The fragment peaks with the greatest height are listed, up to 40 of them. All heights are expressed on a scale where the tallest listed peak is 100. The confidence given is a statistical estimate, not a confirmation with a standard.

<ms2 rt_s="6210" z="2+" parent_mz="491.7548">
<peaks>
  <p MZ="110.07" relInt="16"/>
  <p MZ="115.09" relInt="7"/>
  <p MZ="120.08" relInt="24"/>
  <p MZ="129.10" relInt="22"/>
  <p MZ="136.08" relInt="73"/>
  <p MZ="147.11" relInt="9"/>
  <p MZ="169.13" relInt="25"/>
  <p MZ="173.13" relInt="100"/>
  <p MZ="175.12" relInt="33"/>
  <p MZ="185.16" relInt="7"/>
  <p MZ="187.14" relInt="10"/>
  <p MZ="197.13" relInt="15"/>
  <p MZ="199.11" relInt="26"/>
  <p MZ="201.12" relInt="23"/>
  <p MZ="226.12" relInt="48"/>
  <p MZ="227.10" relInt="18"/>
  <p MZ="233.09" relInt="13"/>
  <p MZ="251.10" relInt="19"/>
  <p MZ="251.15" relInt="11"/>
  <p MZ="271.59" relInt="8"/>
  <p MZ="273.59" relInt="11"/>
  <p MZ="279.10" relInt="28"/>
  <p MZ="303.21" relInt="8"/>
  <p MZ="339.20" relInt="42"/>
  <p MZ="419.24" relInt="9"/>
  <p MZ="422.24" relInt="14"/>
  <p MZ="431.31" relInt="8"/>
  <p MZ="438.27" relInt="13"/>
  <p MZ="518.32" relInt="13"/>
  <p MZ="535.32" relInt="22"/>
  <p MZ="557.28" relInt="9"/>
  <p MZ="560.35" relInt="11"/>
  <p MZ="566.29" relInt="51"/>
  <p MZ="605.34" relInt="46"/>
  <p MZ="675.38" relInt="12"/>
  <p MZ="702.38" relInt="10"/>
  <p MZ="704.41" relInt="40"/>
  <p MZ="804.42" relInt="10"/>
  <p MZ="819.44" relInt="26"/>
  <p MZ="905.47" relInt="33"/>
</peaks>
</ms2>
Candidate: YDVSVMLR
Estimated confidence: very high, 99%
Could also be: none in contention
Precursor error: -0.3 ppm | Matched intensity: 31% | Bonds covered: 5 of 7 | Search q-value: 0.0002 | Protein match: Sodium channel regulatory subunit beta-2 (SCN2B, O60939) | Observed mass: 981.495 Da | Residues the ladder does not order: S4-V5, M6-L7
What each peak is:
Imm-Y	136.08
y1+	175.12
a2+	251.10
y4-NH3++	251.15
b2+	279.10
y3+	419.24
y5+	605.34
y6+	704.41
y7+	819.44
Further peaks fit a co-eluting peptide: SLPVPQLVPETEDEKKR (4+), giving b2+ 201.12, y2+ 303.21, y3+ 431.31, y4+ 560.35, y5+ 675.38, y6+ 804.42, y7+ 905.47

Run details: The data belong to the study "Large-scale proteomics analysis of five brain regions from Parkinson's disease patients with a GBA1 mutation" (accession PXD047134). The sample originates from Homo sapiens. Experimental condition: material: brain tissue; clinical group: idiopathic Parkinson's disease. The peptides come from proteins digested with trypsin. Instrument and fragmentation method: Q Exactive HF, HCD.